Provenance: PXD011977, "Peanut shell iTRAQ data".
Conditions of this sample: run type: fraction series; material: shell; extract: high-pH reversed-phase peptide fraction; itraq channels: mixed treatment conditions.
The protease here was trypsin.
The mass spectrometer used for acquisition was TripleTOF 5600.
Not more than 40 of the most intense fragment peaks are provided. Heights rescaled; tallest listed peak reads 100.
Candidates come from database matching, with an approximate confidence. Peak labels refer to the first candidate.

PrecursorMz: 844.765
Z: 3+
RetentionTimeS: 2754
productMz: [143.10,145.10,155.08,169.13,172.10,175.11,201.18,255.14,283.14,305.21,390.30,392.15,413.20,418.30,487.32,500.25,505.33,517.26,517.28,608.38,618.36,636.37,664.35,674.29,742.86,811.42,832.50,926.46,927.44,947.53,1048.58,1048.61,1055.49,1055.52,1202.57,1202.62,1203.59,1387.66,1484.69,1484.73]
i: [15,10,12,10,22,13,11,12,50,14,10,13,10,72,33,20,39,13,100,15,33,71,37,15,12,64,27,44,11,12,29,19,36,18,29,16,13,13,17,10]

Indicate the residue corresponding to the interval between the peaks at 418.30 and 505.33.
The peaks are 87.03 apart, matching serine (S) with residue mass 87.03.

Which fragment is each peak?
  517.28 y5
  664.35 y6 +F
  811.42 y7 +F
  926.46 y8 +D
  1055.49 y9 +E
  1202.57 y10 +F
  1387.66 y12 +GQ
  1484.69 y13 +P
  742.86 y13^2
  418.30 b1 +[+304.2054]-I
  505.33 b2 +S
  636.37 b3 +M
  832.50 b5 +PV
  947.53 b6 +N[+0.9840]
  1048.58 b7 +T
  1202.62 b9 +PG
  500.25 y5-17
  487.32 b2-18
  618.36 b3-18
  390.30 a1
  608.38 a3
  392.15 internal-FED
  674.29 internal-PGQFED

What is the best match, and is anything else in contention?
[+304.2054]-ISMPVN[+0.9840]TPGQFEDFFPASSR
Assignment confidence: 0.99

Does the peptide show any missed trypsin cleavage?
No site was missed.